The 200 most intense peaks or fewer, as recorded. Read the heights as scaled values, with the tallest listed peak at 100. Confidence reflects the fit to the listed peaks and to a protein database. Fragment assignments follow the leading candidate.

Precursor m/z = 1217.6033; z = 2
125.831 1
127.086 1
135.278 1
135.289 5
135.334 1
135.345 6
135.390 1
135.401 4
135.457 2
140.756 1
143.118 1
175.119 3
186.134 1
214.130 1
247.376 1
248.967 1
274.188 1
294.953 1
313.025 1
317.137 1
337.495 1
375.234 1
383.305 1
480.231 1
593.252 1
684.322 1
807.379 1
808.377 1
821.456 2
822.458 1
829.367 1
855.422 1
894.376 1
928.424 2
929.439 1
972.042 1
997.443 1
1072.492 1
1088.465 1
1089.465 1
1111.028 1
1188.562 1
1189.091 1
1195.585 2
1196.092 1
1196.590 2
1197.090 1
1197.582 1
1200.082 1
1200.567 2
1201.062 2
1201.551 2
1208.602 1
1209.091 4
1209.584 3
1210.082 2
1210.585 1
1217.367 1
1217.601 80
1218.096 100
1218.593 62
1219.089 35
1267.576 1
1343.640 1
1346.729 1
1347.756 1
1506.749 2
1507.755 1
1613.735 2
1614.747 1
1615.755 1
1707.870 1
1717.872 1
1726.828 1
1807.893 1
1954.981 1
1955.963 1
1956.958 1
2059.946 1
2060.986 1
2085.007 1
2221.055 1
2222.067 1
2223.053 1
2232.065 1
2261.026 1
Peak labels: 175.12 = y1 +R; 274.19 = y2 +V; 375.23 = y3 +T; 821.46 = y7; 1346.73 = y12; 1506.75 = y13 +C(cam); 1807.89 = y16 +TAE; 1954.98 = y17 +F; 2221.06 = y19 +HE; 1111.03 = y19(2+); 214.13 = b1 +(cam)-R; 480.23 = b3 +HE; 928.42 = b7; 1088.47 = b8 +C(cam); 1613.74 = b13; 807.38 = b13(2+); 1726.83 = b14 +L; 2059.95 = b17 +GFE; 1072.49 = b18-NH3(2+); 186.13 = a1; 1208.60 = precursor-H2O(2+); 1209.09 = precursor-NH3(2+); 1217.60 = precursor(2+); 822.46 = y7+i; 1089.47 = b8+i; 1209.58 = precursor-NH3(2+)+i; 1210.08 = precursor-NH3(2+)+2i; 1210.59 = precursor-NH3(2+)+3i; 1218.10 = precursor(2+)+i; 1218.59 = precursor(2+)+2i; 1219.09 = precursor(2+)+3i; 1507.76 = y13+i; 1614.75 = b13+i; 1615.76 = b13+2i; 2222.07 = y19+i; 2223.05 = y19+2i
Possible sequences:
  (cam)-RHEFTAEC(cam)PSVLELGFETVR (0.85)
Mods: carbamidomethylation on the N-terminus and carbamidomethylation on C8 | Chemical formula: C106H164N30O34S | Calculated monoisotopic mass: 2433.1747 Da | Mass error: +7.1 ppm | Explained intensity: 87% | Backbone bonds with an ion: 10 of 19 | Protein match: Beta-crystallin A4 (CRYBA4, P53673) | Residues: 26-45 | Measured neutral mass: 2433.192 Da

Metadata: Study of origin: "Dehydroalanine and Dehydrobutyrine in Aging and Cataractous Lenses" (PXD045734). In terms of species, the sample is from Homo sapiens. Sample conditions: material: lens fiber cells; extract: urea-insoluble fraction; lens region: inner nucleus. Digestion protease: trypsin. MS2 spectra: HCD, acquired on Q Exactive.